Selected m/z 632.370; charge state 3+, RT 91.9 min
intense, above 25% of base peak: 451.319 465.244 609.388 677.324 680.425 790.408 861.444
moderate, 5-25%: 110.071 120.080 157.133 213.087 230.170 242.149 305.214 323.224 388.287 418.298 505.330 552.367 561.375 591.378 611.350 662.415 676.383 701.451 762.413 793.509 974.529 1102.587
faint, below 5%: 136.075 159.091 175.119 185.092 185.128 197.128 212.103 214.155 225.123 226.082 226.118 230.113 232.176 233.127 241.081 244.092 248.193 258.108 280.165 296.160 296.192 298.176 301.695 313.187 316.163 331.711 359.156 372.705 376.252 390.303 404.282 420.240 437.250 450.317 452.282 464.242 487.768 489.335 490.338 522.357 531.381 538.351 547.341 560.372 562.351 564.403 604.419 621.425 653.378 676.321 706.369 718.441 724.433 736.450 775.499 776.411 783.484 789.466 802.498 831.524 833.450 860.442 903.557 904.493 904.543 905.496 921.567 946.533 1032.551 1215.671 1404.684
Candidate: (+304.21)-C(+57.02)PDIAIQLAGTK(+304.21), 0.99
Modifications: a TMTpro tag on the N-terminus, carbamidomethylation on C1 and a TMTpro tag on K12
Intensity explained: 70%
Backbone bonds with an ion: 10 of 11
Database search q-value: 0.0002
Observed mass: 1894.088 Da
Residues whose order the peaks leave open: P2-D3
Ion assignments: 861.44 -> b5 | 677.32 -> b3 | 790.41 -> b4 | 451.32 -> y1 | 609.39 -> y3 | 465.24 -> b1 | 680.43 -> y4 | 974.53 -> b6 | 762.41 -> a4 | 305.21 -> cleaved tag | 552.37 -> y2 | 242.15 -> int(IQ) | 793.51 -> y5 | 213.09 -> int(PD) | 591.38 -> y3-H2O | 157.13 -> int(IA-CO) | 662.42 -> y4-H2O | 1102.59 -> b7 | 185.13 -> int(IA) | 296.19 -> y3-H2O 2+ | 214.16 -> int(IQ-CO) | 833.45 -> a5 | 313.19 -> int(AIQ) | 921.57 -> y6 | 230.11 -> int(AGT) | 1215.67 -> b8 | 331.71 -> y4-H2O 2+ | 452.28 -> y6-H2O 2+ | 775.50 -> y5-H2O | 946.53 -> a6 | 437.25 -> a1 | 904.54 -> y6-NH3 | 185.09 -> int(PD-CO) | 212.10 -> int(AGT-H2O) | 903.56 -> y6-H2O

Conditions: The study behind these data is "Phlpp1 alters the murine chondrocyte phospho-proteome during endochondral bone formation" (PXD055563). Taxon: Mus musculus. The sample: material: chondrocytes; extract: total protein (unenriched); fraction: 10. Digestion: trypsin. MS instrument: Orbitrap Fusion Lumos.